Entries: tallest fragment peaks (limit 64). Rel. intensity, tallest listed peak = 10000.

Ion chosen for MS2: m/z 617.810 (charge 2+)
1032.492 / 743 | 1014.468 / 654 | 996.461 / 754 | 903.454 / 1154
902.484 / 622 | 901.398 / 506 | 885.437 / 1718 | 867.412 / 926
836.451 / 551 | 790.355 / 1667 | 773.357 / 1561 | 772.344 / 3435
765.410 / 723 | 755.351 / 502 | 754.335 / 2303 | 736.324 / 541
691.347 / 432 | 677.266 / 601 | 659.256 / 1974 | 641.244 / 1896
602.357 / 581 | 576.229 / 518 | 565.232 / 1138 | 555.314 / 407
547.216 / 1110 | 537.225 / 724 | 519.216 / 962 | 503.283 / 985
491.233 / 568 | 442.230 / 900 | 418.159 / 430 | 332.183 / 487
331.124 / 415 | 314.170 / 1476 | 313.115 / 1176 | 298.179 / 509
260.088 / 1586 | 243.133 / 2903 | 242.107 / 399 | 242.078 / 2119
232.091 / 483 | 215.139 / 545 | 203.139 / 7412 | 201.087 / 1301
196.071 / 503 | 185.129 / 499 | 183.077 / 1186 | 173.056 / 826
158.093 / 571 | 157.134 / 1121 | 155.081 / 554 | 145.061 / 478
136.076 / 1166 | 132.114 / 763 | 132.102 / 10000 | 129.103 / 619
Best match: DGSASGTTLLEAL, probability 0.99
Modified residues: none
Chemical formula: C51H87N13O22
Share of listed intensity explained: 65%
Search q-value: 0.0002
Neutral mass: 1233.605 Da
Fragment assignments:
y1 +L	132.102
y2 +A	203.139
y3 +E	332.183
b2 +DG	173.056
b3 +S	260.088
b4 +A	331.124
b5 +S	418.159
b7 +GT	576.229
b8 +T	677.266
b9 +L	790.355
b10 +L	903.454
b11 +E	1032.492
y2-18	185.129
y3-18	314.170
b3-18	242.078
b4-18	313.115
b8-18	659.256
b9-18	772.344
b10-18	885.437
b11-18	1014.468
a2	145.061
a3	232.091
int. EA-18	183.077
int. EA	201.087
int. TL	215.139
int. LE	243.133

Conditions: Derived from Cricetulus griseus. Recorded for this sample: strain: CHO-K1 (monoclonal antibody producing); material: cells; medium: SFM-II; treatment: 37 °C (no shift). For digestion, trypsin was used. Acquisition: HCD on Orbitrap Eclipse.